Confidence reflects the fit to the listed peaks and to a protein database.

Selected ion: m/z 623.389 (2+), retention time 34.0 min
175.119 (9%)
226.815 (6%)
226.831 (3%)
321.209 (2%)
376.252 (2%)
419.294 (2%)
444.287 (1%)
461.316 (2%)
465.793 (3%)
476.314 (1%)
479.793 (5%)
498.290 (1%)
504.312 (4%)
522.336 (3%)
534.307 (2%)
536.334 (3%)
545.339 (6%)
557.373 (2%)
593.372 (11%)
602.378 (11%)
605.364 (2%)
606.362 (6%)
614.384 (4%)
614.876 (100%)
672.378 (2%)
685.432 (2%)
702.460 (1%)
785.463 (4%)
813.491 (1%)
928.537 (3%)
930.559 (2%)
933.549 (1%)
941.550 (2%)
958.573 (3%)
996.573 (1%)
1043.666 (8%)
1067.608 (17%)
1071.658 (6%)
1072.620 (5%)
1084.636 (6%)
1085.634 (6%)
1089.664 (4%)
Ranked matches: {"(tmtpro)-RLQQQLR": "probable, 95%"}
Chemical formula: C47[13C]7H97N17[15N]2O14 | Theoretical neutral mass: 1244.7638 Da | Matched intensity: 58% | Cleavages seen: 5 of 6
Matched peaks: 175.12 = y1, 672.38 = y5, 785.46 = y6, 461.32 = b1, 702.46 = b3, 958.57 = b5, 479.79 = b5++, 1071.66 = b6, 536.33 = b6++, 557.37 = b2-NH3, 685.43 = b3-NH3, 813.49 = b4-NH3, 941.55 = b5-NH3, 1043.67 = a6, 614.38 = prec-H2O++, 614.88 = prec-NH3++

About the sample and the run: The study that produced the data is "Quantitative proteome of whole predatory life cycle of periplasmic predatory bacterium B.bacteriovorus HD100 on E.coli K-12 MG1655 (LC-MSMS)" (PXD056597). The sample derives from Bdellovibrio bacteriovorus HD100. Conditions of this sample: strain: HD100 and K-12 MG1655; material: cell pellet; genotype: wild type; medium: Ca/HEPES buffer. enzyme=trypsin. Measured on Orbitrap Fusion Lumos.